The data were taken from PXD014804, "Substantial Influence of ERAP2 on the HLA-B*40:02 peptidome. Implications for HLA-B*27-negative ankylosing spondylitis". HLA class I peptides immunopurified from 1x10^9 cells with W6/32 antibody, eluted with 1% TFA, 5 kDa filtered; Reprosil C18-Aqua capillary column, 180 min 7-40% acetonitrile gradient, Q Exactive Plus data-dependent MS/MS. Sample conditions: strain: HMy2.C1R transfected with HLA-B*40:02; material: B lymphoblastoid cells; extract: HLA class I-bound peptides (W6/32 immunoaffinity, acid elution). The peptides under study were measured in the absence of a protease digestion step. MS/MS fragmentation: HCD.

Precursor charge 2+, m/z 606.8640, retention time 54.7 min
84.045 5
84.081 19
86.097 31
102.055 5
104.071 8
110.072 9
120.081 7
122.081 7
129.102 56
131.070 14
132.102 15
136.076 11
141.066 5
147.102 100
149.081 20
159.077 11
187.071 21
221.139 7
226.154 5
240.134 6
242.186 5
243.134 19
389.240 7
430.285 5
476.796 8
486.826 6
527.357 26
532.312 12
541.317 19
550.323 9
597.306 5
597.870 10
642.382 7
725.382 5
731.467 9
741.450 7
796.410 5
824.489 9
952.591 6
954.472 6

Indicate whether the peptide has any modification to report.
Yes. The peptide carries the following: cyclisation to pyroglutamate on the N-terminus.

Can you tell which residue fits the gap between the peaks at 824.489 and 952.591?
That is a gap of 128.102, so it matches lysine (K) (residue mass 128.095).

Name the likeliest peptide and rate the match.
1. (pyro)-QEIKTKIKEL (98%)

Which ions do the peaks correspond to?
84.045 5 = a1
84.081 19 = imm. K-NH3
86.097 31 = imm. L/I
102.055 5 = imm. E
104.071 8 = ?
110.072 9 = ?
120.081 7 = ?
122.081 7 = ?
129.102 56 = ?
131.070 14 = ?
132.102 15 = y1
136.076 11 = ?
141.066 5 = ?
147.102 100 = ?
149.081 20 = ?
159.077 11 = ?
187.071 21 = ?
221.139 7 = ?
226.154 5 = ?
240.134 6 = ?
242.186 5 = ?
243.134 19 = y2-H2O
389.240 7 = y3
430.285 5 = y7^2+
476.796 8 = b8^2+
486.826 6 = y8^2+
527.357 26 = ?
532.312 12 = b9-H2O^2+
541.317 19 = b9^2+
550.323 9 = ?
597.306 5 = ?
597.870 10 = ?
642.382 7 = ?
725.382 5 = ?
731.467 9 = y6
741.450 7 = ?
796.410 5 = ?
824.489 9 = b7
952.591 6 = b8
954.472 6 = ?

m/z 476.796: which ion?
It is b8^2+ at m/z 476.796: the first 8 residues (QEIKTKIK), charge 2+.

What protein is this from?
Heat shock protein 105 kDa (HSPH1, Q92598), residues 783 to 792.

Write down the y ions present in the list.
y1, y3, y6, y7 and y8.